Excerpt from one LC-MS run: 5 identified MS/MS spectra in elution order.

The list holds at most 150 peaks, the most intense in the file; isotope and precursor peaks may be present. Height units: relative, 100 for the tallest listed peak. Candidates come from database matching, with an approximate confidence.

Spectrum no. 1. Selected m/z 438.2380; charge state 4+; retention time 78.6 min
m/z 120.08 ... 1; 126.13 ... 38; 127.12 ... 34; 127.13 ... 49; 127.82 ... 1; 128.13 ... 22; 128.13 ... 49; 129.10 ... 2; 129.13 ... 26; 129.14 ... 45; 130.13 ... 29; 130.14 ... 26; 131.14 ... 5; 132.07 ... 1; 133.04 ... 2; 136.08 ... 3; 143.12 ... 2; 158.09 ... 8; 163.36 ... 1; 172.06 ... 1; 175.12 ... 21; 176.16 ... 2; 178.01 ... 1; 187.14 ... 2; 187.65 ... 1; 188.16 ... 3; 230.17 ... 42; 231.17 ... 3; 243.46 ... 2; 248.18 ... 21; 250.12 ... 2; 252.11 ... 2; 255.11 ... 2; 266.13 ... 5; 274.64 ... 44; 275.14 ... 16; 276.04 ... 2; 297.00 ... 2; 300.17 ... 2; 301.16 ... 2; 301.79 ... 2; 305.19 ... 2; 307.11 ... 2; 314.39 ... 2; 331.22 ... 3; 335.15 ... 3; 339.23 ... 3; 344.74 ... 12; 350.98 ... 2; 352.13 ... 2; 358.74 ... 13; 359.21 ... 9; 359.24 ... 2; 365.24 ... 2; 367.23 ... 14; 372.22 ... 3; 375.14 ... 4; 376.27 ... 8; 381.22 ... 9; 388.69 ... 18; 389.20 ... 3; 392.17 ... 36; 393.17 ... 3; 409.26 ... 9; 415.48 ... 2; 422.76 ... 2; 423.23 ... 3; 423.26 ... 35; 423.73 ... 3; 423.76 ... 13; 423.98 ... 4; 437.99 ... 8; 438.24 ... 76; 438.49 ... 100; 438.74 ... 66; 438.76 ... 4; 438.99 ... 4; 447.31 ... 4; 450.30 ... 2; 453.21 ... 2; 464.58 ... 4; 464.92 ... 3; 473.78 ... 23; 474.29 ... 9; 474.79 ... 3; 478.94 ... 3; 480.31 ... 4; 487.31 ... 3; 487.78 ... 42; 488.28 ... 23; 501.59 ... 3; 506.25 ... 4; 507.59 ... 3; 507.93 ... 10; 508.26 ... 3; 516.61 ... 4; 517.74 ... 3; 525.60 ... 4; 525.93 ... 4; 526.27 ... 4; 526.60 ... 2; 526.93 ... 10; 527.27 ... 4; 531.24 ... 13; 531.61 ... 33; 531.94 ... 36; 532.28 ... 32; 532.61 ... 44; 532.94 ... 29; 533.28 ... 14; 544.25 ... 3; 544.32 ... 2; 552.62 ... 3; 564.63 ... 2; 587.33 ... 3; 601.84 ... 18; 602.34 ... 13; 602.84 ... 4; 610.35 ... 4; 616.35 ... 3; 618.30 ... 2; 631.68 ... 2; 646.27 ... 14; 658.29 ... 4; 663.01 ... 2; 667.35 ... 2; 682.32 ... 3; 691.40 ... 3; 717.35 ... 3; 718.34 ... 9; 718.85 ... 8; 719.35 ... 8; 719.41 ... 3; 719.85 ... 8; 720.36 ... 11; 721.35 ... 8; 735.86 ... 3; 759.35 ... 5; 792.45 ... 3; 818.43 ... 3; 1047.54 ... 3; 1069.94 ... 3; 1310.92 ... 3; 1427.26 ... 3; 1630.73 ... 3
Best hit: [TMT6plex]-EK[TMT6plex]EELDRGC[Carbamidomethyl]R [99%]
Backbone bonds with an ion: 9 of 9
Measured neutral mass: 1748.923 Da
Fragment assignments:
* 175.12 = y1+
* 335.15 = y2+
* 392.17 = y3+
* 274.64 = y4++
* 388.69 = y6++
* 453.21 = y7++
* 517.74 = y8++
* 464.58 = y9+++
* 359.21 = b1+
* 358.74 = b2++
* 423.26 = b3++
* 487.78 = b4++
* 544.32 = b5++
* 601.84 = b6++
* 158.09 = y1-NH3+
* 375.14 = y3-NH3+
* 531.24 = y4-NH3+
* 266.13 = y4-NH3++
* 646.27 = y5-NH3+
* 759.35 = y6-NH3+
* 331.22 = a1+
* 438.24 = parent++++
* 616.35 = K[TMT6plex]EE internal
* 133.04 = imm C(cam)
* 230.17 = cleaved tag
* 126.13 = reporter
* 127.12 = reporter
* 127.13 = reporter
* 128.13 = reporter
* 128.13 = reporter
* 129.13 = reporter
* 129.14 = reporter
* 130.13 = reporter
* 130.14 = reporter
* 131.14 = reporter
* 231.17 = cleaved tag isotope
* 275.14 = y4++ isotope
* 359.24 = b2++ isotope
* 389.20 = y6++ isotope
* 393.17 = y3+ isotope
* 423.76 = b3++ isotope
* 438.49 = parent++++ isotope
* 438.74 = parent++++ 2nd isotope
* 438.99 = parent++++ 3rd isotope
* 464.92 = y9+++ isotope
* 488.28 = b4++ isotope
* 602.34 = b6++ isotope
* 602.84 = b6++ 2nd isotope

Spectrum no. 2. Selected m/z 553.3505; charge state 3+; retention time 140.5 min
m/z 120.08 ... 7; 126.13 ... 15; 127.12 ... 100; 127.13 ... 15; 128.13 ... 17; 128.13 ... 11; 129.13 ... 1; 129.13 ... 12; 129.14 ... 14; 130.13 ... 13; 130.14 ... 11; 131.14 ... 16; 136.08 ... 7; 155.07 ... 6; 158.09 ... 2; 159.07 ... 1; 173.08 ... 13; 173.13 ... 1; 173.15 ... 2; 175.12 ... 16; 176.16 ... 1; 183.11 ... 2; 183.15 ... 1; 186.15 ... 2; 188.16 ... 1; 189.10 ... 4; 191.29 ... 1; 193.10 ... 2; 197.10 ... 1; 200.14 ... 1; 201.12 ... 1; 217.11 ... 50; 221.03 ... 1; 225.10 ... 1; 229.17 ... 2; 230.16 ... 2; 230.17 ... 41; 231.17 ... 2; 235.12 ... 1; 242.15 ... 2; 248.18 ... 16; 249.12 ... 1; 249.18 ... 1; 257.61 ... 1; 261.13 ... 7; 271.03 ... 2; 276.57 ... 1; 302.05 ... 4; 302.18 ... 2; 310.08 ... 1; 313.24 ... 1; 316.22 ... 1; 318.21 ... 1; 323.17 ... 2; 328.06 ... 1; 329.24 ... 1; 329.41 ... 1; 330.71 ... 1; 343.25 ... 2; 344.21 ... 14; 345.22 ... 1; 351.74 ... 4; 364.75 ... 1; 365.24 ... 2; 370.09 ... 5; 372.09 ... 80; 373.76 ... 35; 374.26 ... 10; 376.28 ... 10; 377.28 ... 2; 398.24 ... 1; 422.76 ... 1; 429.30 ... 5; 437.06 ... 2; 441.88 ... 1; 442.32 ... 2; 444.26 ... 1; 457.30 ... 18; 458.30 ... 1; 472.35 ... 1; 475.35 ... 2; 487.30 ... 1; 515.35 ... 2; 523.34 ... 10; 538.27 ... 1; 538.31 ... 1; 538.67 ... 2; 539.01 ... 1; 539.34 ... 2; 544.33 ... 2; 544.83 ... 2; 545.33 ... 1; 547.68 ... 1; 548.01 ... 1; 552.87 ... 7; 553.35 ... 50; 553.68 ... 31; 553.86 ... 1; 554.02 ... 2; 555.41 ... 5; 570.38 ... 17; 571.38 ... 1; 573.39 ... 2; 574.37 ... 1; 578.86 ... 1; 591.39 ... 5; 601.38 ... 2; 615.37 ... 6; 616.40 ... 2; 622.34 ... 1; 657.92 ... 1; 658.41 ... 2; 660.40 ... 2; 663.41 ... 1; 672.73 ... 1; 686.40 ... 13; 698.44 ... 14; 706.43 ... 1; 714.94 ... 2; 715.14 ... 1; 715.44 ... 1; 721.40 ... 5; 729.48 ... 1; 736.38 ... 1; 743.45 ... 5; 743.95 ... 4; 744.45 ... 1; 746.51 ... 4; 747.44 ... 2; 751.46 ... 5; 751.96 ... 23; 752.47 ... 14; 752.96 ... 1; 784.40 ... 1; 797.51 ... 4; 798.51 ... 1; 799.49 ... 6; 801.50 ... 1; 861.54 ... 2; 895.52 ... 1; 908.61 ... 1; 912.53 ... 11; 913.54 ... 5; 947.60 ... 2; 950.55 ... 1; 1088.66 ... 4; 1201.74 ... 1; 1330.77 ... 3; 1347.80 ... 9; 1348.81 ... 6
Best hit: [TMT6plex]-NLLQVDLTK[TMT6plex]R [99%]
Backbone bonds with an ion: 7 of 9
Measured neutral mass: 1657.030 Da
Fragment assignments:
* 175.12 = y1+
* 746.51 = y4+
* 373.76 = y4++
* 861.54 = y5+
* 1088.66 = y7+
* 1201.74 = y8+
* 601.38 = y8++
* 657.92 = y9++
* 344.21 = b1+
* 457.30 = b2+
* 570.38 = b3+
* 698.44 = b4+
* 797.51 = b5+
* 912.53 = b6+
* 158.09 = y1-NH3+
* 515.35 = y2-NH3+
* 616.40 = y3-NH3+
* 729.48 = y4-NH3+
* 364.75 = y4-H2O++
* 365.24 = y4-NH3++
* 422.76 = y5-NH3++
* 895.52 = b6-NH3+
* 316.22 = a1+
* 429.30 = a2+
* 547.68 = parent-NH3+++
* 553.35 = parent+++
* 230.17 = cleaved tag
* 126.13 = reporter
* 127.12 = reporter
* 127.13 = reporter
* 128.13 = reporter
* 128.13 = reporter
* 129.13 = reporter
* 129.13 = reporter
* 129.14 = reporter
* 130.13 = reporter
* 130.14 = reporter
* 131.14 = reporter
* 231.17 = cleaved tag isotope
* 345.22 = b1+ isotope
* 374.26 = y4++ isotope
* 458.30 = b2+ isotope
* 553.68 = parent+++ isotope
* 554.02 = parent+++ 2nd isotope
* 571.38 = b3+ isotope
* 913.54 = b6+ isotope

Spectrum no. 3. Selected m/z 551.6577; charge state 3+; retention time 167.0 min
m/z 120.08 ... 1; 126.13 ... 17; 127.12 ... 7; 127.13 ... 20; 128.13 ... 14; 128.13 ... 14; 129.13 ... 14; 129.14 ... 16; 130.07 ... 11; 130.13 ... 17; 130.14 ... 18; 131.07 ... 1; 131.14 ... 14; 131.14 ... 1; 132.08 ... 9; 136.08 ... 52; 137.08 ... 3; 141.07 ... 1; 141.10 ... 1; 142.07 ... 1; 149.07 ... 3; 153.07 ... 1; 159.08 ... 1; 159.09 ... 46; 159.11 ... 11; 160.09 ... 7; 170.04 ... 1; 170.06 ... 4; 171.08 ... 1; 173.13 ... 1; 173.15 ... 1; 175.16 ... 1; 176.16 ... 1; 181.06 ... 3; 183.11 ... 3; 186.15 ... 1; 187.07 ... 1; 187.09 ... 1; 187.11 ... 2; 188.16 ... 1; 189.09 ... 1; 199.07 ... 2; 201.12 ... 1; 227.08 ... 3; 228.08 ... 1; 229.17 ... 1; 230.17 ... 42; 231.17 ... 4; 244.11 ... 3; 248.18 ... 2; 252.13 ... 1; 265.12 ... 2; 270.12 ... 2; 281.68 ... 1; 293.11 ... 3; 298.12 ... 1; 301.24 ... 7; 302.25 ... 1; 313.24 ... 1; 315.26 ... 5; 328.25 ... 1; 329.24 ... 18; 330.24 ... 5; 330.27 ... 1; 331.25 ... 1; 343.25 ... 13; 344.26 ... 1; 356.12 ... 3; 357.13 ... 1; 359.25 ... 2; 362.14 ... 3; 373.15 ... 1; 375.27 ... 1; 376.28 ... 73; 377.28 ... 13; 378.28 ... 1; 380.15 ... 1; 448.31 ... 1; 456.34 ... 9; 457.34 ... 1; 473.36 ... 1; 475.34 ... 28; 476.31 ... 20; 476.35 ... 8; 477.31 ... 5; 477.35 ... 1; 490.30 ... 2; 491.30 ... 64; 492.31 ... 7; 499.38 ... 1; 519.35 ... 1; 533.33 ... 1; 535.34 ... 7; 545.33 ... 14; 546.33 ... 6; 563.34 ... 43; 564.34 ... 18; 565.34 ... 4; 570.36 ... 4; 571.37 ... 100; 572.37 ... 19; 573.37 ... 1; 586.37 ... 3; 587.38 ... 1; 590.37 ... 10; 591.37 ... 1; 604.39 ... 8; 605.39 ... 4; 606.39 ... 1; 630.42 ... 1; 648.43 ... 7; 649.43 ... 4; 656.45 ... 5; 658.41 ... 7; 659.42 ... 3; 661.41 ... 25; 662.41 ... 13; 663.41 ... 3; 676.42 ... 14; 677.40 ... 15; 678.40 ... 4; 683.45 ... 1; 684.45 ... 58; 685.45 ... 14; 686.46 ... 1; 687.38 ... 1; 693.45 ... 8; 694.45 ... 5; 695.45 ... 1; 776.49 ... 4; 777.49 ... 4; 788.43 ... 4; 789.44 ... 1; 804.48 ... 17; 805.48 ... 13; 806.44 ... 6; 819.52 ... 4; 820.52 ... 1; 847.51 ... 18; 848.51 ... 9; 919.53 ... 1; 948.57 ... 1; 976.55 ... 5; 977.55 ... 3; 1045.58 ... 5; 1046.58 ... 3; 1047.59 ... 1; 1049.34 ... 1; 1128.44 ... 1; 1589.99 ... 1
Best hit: [TMT6plex]-LLDLYESVDK[TMT6plex] [99%]
Backbone bonds with an ion: 9 of 9
Measured neutral mass: 1651.951 Da
Fragment assignments:
* 376.28 = y1+
* 491.30 = y2+
* 590.37 = y3+
* 677.40 = y4+
* 806.44 = y5+
* 343.25 = b1+
* 456.34 = b2+
* 571.37 = b3+
* 684.45 = b4+
* 847.51 = b5+
* 976.55 = b6+
* 359.25 = y1-NH3+
* 788.43 = y5-H2O+
* 1045.58 = b7-H2O+
* 315.26 = a1+
* 656.45 = a4+
* 819.52 = a5+
* 159.11 = SV-CO internal
* 187.11 = SV internal
* 265.12 = YE-CO internal
* 293.11 = YE internal
* 362.14 = YES-H2O internal
* 380.15 = YES internal
* 136.08 = imm Y
* 230.17 = cleaved tag
* 126.13 = reporter
* 127.12 = reporter
* 127.13 = reporter
* 128.13 = reporter
* 128.13 = reporter
* 129.13 = reporter
* 129.14 = reporter
* 130.13 = reporter
* 130.14 = reporter
* 131.14 = reporter
* 131.14 = reporter
* 137.08 = imm Y isotope
* 231.17 = cleaved tag isotope
* 344.26 = b1+ isotope
* 377.28 = y1+ isotope
* 378.28 = y1+ 2nd isotope
* 457.34 = b2+ isotope
* 492.31 = y2+ isotope
* 572.37 = b3+ isotope
* 591.37 = y3+ isotope
* 678.40 = y4+ isotope
* 685.45 = b4+ isotope
* 686.46 = b4+ 2nd isotope
* 789.44 = y5-H2O+ isotope
* 820.52 = a5+ isotope
* 848.51 = b5+ isotope
* 977.55 = b6+ isotope
* 1046.58 = b7-H2O+ isotope
* 1047.59 = b7-H2O+ 2nd isotope

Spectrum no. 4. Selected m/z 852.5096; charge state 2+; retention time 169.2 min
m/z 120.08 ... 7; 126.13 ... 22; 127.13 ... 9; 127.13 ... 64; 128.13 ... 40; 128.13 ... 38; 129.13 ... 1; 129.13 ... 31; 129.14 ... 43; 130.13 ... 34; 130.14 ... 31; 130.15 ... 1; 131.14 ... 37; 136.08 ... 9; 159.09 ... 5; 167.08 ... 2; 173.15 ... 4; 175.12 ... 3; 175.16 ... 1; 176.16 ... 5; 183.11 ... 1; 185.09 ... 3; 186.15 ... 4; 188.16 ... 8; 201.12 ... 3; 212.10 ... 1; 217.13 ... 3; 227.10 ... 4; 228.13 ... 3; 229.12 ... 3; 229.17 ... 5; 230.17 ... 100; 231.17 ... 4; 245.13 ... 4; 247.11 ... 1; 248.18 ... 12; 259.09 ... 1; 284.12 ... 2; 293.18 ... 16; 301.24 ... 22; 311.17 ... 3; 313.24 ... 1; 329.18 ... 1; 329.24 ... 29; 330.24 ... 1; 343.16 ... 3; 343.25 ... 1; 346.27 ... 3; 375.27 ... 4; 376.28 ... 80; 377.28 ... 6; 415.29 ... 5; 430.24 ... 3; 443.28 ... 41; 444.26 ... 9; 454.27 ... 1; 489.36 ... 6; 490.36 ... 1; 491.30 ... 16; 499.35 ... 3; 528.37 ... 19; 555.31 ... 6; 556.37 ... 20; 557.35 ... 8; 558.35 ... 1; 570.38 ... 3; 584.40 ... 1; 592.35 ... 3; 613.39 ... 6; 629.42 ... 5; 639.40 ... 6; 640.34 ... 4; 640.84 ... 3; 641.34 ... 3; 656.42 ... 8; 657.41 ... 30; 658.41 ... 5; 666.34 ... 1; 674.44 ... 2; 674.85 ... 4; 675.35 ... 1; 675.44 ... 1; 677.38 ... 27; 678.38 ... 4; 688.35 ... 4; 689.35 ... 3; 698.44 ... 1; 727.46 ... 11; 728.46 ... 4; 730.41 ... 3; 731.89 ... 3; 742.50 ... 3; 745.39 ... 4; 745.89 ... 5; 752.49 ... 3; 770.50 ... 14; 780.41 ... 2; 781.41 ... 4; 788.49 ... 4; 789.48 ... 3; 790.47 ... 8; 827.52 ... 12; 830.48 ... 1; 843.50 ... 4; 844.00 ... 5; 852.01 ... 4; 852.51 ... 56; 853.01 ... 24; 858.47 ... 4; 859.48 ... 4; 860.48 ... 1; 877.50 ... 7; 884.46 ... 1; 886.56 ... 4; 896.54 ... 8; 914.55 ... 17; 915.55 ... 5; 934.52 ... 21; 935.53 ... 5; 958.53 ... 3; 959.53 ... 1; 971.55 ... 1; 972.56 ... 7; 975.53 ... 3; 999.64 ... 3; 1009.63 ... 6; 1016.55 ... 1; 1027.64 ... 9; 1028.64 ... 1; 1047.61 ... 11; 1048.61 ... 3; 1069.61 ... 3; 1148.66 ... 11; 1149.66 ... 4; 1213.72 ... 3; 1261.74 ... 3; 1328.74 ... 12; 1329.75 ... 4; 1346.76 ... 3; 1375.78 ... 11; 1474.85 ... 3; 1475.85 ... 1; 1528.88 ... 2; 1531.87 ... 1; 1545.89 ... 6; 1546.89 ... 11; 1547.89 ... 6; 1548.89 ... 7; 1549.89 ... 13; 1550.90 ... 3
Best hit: [TMT6plex]-VNLTLGSIWDK[TMT6plex] [99%]
Backbone bonds with an ion: 10 of 10
Measured neutral mass: 1703.005 Da
Fragment assignments:
* 376.28 = y1+
* 491.30 = y2+
* 677.38 = y3+
* 790.47 = y4+
* 877.50 = y5+
* 934.52 = y6+
* 1047.61 = y7+
* 1148.66 = y8+
* 1261.74 = y9+
* 1375.78 = y10+
* 329.24 = b1+
* 443.28 = b2+
* 556.37 = b3+
* 657.41 = b4+
* 770.50 = b5+
* 827.52 = b6+
* 914.55 = b7+
* 1027.64 = b8+
* 1213.72 = b9+
* 1328.74 = b10+
* 639.40 = b4-H2O+
* 752.49 = b5-H2O+
* 896.54 = b7-H2O+
* 1009.63 = b8-H2O+
* 301.24 = a1+
* 415.29 = a2+
* 528.37 = a3+
* 629.42 = a4+
* 742.50 = a5+
* 886.56 = a7+
* 999.64 = a8+
* 843.50 = parent-H2O++
* 852.51 = parent++
* 183.11 = SI-H2O internal
* 201.12 = SI internal
* 228.13 = NL internal
* 311.17 = NLT-H2O internal
* 329.18 = NLT internal
* 159.09 = imm W
* 230.17 = cleaved tag
* 126.13 = reporter
* 127.13 = reporter
* 127.13 = reporter
* 128.13 = reporter
* 128.13 = reporter
* 129.13 = reporter
* 129.13 = reporter
* 129.14 = reporter
* 130.13 = reporter
* 130.14 = reporter
* 130.15 = reporter
* 131.14 = reporter
* 231.17 = cleaved tag isotope
* 330.24 = b1+ isotope
* 377.28 = y1+ isotope
* 658.41 = b4+ isotope
* 678.38 = y3+ isotope
* 844.00 = parent-H2O++ isotope
* 853.01 = parent++ isotope
* 915.55 = b7+ isotope
* 935.53 = y6+ isotope
* 1028.64 = b8+ isotope
* 1048.61 = y7+ isotope
* 1149.66 = y8+ isotope
* 1329.75 = b10+ isotope

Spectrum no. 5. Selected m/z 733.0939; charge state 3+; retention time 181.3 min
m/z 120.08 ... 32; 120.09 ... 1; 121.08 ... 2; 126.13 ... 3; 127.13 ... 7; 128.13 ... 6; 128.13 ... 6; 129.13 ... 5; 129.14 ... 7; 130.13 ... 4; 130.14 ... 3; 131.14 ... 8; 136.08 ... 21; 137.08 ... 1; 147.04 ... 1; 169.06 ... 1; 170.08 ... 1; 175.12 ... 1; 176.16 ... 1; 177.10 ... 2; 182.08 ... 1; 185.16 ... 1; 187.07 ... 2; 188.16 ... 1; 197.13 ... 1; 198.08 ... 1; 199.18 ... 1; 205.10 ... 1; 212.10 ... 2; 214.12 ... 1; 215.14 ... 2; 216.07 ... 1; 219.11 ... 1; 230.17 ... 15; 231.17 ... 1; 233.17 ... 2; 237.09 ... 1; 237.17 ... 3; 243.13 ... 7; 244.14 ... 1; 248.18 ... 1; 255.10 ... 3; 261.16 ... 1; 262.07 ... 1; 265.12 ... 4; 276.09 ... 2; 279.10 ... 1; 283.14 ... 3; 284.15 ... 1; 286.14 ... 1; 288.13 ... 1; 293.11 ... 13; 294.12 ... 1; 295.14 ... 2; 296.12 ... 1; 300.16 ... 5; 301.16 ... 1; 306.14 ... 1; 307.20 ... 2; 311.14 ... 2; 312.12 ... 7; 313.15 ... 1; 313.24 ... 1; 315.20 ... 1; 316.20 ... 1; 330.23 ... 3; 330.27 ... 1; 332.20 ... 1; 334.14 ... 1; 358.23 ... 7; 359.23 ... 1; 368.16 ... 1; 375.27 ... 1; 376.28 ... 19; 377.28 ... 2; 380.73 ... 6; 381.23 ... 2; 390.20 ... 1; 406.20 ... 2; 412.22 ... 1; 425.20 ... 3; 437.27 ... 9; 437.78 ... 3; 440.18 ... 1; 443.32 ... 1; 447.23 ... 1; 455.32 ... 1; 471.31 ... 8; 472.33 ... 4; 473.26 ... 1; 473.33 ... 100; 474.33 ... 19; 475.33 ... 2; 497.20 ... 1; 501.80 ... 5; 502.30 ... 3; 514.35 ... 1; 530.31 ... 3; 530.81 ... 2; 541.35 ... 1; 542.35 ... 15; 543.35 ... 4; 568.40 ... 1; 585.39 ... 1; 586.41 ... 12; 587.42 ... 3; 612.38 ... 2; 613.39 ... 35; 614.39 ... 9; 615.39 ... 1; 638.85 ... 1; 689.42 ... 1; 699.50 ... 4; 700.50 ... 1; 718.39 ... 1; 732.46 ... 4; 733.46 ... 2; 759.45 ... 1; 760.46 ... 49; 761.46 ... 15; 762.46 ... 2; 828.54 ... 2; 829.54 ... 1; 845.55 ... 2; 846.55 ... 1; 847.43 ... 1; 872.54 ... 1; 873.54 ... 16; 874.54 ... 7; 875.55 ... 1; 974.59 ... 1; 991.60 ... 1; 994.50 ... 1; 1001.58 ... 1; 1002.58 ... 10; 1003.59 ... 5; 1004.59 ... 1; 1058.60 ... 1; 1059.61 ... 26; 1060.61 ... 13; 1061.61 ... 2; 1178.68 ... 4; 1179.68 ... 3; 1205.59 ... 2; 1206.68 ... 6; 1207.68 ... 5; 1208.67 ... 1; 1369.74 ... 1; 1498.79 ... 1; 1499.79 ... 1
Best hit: [TMT6plex]-QLAAFLEGFYEIIPK[TMT6plex] [99%]
Backbone bonds with an ion: 14 of 14
Measured neutral mass: 2196.260 Da
Fragment assignments:
* 376.28 = y1+
* 473.33 = y2+
* 237.17 = y2++
* 586.41 = y3+
* 699.50 = y4+
* 828.54 = y5+
* 991.60 = y6+
* 358.23 = b1+
* 471.31 = b2+
* 542.35 = b3+
* 613.39 = b4+
* 760.46 = b5+
* 873.54 = b6+
* 1002.58 = b7+
* 1059.61 = b8+
* 1206.68 = b9+
* 1369.74 = b10+
* 1498.79 = b11+
* 455.32 = y2-H2O+
* 568.40 = y3-H2O+
* 330.23 = a1+
* 443.32 = a2+
* 514.35 = a3+
* 585.39 = a4+
* 732.46 = a5+
* 845.55 = a6+
* 974.59 = a7+
* 1178.68 = a9+
* 169.06 = EG-H2O internal
* 177.10 = GF-CO internal
* 187.07 = EG internal
* 205.10 = GF internal
* 215.14 = LE-CO internal
* 219.11 = AF internal
* 233.17 = FL-CO internal
* 243.13 = LE internal
* 261.16 = FL internal
* 265.12 = YE-CO internal
* 283.14 = FY-CO internal
* 293.11 = YE internal
* 300.16 = LEG internal
* 311.14 = FY internal
* 332.20 = AFL internal
* 334.14 = EGF internal
* 368.16 = GFY internal
* 390.20 = FLE internal
* 406.20 = YEI internal
* 440.18 = FYE internal
* 447.23 = FLEG internal
* 497.20 = EGFY internal
* 120.08 = imm F
* 136.08 = imm Y
* 230.17 = cleaved tag
* 126.13 = reporter
* 127.13 = reporter
* 128.13 = reporter
* 128.13 = reporter
* 129.13 = reporter
* 129.14 = reporter
* 130.13 = reporter
* 130.14 = reporter
* 131.14 = reporter
* 121.08 = imm F isotope
* 137.08 = imm Y isotope
* 231.17 = cleaved tag isotope
* 244.14 = LE internal isotope
* 284.15 = FY-CO internal isotope
* 294.12 = YE internal isotope
* 301.16 = LEG internal isotope
* 359.23 = b1+ isotope
* 377.28 = y1+ isotope
* 474.33 = y2+ isotope
* 475.33 = y2+ 2nd isotope
* 543.35 = b3+ isotope
* 587.42 = y3+ isotope
* 614.39 = b4+ isotope
* 615.39 = b4+ 2nd isotope
* 700.50 = y4+ isotope
* 733.46 = a5+ isotope
* 761.46 = b5+ isotope
* 762.46 = b5+ 2nd isotope
* 829.54 = y5+ isotope
* 846.55 = a6+ isotope
* 874.54 = b6+ isotope
* 875.55 = b6+ 2nd isotope
* 1003.59 = b7+ isotope
* 1004.59 = b7+ 2nd isotope
* 1060.61 = b8+ isotope
* 1061.61 = b8+ 2nd isotope
* 1179.68 = a9+ isotope
* 1207.68 = b9+ isotope
* 1208.67 = b9+ 2nd isotope
* 1499.79 = b11+ isotope

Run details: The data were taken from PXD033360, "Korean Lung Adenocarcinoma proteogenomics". Species: Homo sapiens. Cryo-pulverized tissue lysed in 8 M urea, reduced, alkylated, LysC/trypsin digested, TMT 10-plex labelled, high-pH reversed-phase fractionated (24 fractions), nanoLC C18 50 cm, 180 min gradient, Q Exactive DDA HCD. Recorded for this sample: material: lung tissue; clinical group: never-smoker lung adenocarcinoma without EGFR or ALK alteration; extract: tryptic peptides, high-pH reversed-phase fraction, global proteome; fraction: 24. Cleaved with trypsin. Which instrument and fragmentation? Q Exactive and HCD.